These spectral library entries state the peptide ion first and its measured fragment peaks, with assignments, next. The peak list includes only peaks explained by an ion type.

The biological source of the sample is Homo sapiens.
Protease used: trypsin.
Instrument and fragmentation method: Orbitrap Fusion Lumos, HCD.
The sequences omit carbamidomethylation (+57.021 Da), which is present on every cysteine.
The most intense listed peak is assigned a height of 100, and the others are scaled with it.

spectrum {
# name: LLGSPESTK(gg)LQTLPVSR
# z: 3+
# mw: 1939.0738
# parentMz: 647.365
m/z  rel_int  Annotation
175.119  7  y1
199.180  76  a2
227.102  9  internal-PE
227.175  32  b2
262.151  6  y2
284.195  8  b3
371.231  10  b4
458.273  100  y4
571.358  25  y5
657.321  9  internal-PESTK(gg)
672.404  50  y6
770.407  13  internal-PESTK(gg)L
776.426  19  y13-H2O(2+)
785.434  71  y13(2+)
800.460  45  y7
828.955  10  y14(2+)
848.455  7  y15-H2O(2+)
848.949  9  y15-NH3(2+)
857.465  24  y15(2+)
913.546  30  y8
1155.695  13  y9
1343.760  17  y11
}
How sure: 0.99

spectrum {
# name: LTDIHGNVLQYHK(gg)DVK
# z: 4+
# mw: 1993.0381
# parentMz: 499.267
m/z  rel_int  Annotation
187.144  32  a2
215.140  16  b2
246.181  100  y2
457.241  16  internal-K(gg)DV
517.938  68  y12(3+)
555.634  28  y13(3+)
572.813  19  y8(2+)
593.978  35  y14(3+)
603.349  37  y4
627.658  37  y15(3+)
627.995  65  y15(3+) M+1
707.878  82  y11(2+)
740.406  54  y5
767.886  32  y12-NH3(2+)
776.406  39  y12(2+)
903.479  48  y6
1031.526  30  y7
}
How sure: 0.98